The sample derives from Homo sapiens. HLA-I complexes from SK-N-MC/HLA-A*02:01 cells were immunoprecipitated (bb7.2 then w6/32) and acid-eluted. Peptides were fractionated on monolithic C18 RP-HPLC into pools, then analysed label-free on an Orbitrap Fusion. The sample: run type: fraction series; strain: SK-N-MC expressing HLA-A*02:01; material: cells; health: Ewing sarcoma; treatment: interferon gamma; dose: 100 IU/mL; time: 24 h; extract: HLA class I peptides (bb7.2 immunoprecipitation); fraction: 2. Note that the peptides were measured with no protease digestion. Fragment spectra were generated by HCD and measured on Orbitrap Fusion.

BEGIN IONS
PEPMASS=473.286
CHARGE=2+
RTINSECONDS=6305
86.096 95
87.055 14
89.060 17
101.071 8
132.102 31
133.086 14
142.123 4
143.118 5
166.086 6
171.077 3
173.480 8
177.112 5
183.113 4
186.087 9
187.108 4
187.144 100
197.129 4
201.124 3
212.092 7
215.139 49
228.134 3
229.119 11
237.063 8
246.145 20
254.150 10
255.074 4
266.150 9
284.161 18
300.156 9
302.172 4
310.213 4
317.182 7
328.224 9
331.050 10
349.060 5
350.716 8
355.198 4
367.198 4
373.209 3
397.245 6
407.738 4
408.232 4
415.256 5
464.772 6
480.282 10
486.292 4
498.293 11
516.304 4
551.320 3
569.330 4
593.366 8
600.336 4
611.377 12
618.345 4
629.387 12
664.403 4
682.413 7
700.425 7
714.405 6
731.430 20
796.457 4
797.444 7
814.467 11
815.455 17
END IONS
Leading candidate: TILSTLANL (confidence 99%)
Modifications: none
Formula: C42H76N10O14
Calculated monoisotopic mass: 944.5542 Da
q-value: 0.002
Measured neutral mass: 944.557 Da
Peak identities:
86.096: imm L/I
87.055: imm N
132.102: y_1
183.113: internal LS-H2O
186.087: internal AN
187.144: a_2
197.129: b_2-H2O
201.124: internal LS
215.139: b_2
228.134: y_2-H2O
229.119: y_2-NH3
246.145: y_2
284.161: internal LST-H2O
300.156: y_3-NH3
302.172: internal LST
310.213: b_3-H2O
317.182: y_3
328.224: b_3
373.209: internal STLA
397.245: b_4-H2O
415.256: b_4
464.772: p-NH3^2+
498.293: b_5-H2O
516.304: b_5
600.336: y_6-H2O
611.377: b_6-H2O
618.345: y_6
629.387: b_6
682.413: b_7-H2O
700.425: b_7
714.405: y_7-NH3
731.430: y_7
796.457: b_8-H2O
797.444: b_8-NH3
814.467: b_8